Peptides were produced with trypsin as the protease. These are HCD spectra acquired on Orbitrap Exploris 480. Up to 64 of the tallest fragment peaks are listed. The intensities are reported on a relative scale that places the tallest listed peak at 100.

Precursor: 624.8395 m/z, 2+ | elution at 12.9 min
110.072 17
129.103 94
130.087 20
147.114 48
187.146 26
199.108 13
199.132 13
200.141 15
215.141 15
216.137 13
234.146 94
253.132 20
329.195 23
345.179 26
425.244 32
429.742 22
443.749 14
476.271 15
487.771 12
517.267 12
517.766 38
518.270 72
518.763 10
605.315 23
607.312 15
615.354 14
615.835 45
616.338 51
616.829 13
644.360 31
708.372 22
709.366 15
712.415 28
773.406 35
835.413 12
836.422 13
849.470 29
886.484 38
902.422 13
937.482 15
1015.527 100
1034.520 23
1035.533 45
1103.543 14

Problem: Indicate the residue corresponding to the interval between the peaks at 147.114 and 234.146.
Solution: Gap 87.032: serine (S), residue mass 87.032.

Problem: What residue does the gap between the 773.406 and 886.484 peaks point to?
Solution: The spacing of 113.078 matches leucine or isoleucine (L/I), whose residue mass is 113.084.

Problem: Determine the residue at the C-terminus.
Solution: It is lysine (K).

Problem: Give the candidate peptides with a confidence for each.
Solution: KRLMDEIESK (confidence 0.99)

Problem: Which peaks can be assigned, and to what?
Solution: {"b8": 1015.527, "y1-H2O": 129.103, "y2": 234.146, "p-H2O^2+i": 616.338, "y1": 147.114, "p-H2O^2": 615.835, "b7": 886.484, "b6": 773.406, "b5": 644.360, "y3-H2O": 345.179, "y5": 605.315, "y1-NH3": 130.087, "y4": 476.271, "b7^2": 443.749, "y9-NH3": 1103.543, "y2-H2O": 216.137}

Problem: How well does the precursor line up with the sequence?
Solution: The deviation from the calculated m/z of 624.8345 is +8.1 ppm.